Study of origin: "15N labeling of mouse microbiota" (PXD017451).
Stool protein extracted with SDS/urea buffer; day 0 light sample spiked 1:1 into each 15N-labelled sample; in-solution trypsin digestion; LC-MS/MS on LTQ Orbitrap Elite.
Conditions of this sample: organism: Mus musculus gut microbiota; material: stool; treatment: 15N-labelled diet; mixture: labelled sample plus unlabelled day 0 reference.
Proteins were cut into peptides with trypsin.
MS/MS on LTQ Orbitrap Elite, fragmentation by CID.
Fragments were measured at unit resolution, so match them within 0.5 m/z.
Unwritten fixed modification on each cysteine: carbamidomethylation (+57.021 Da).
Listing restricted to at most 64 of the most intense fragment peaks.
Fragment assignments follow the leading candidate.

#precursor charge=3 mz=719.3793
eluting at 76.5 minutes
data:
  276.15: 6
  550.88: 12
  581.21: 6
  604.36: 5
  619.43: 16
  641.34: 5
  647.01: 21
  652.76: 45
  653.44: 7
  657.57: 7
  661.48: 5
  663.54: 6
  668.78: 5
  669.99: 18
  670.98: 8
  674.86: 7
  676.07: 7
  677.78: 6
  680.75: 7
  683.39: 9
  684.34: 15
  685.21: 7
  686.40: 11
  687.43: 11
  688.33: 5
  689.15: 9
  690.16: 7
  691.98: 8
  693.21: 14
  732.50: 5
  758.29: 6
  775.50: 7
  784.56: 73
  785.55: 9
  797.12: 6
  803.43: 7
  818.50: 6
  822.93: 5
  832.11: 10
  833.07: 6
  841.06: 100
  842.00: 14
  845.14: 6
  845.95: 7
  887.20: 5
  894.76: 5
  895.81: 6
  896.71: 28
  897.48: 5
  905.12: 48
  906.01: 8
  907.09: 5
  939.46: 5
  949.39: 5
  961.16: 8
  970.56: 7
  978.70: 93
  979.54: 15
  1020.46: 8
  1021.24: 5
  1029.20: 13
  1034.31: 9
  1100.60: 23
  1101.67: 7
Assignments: {"732.50": "y_6", "803.43": "y_7 +A", "1100.60": "y_10 +PTV", "550.88": "y_10^2", "669.99": "y_12^2 +TH", "784.56": "y_14^2 +ND", "841.06": "y_15^2 +L", "905.12": "y_16^2 +Q", "978.70": "y_17^2 +F", "652.76": "y_17^3", "1029.20": "y_18^2 +T", "818.50": "b_7", "832.11": "y_15-18^2", "619.43": "y_5 or y_11^2", "686.40": "b_6-17 or y_18^3", "1101.67": "y_10 M+1"}
Rank 1: VTFQLNDTHPTVAIAELMR
Confidence: 99%
Competing matches: none close
PTMs: none
Chemical formula: C95H154N26O29S
Matched intensity: 56%
Cleavages seen: 9 of 18
Order not shown by the fragments: N6-D7, T8-H9, P10-V12, I14-R19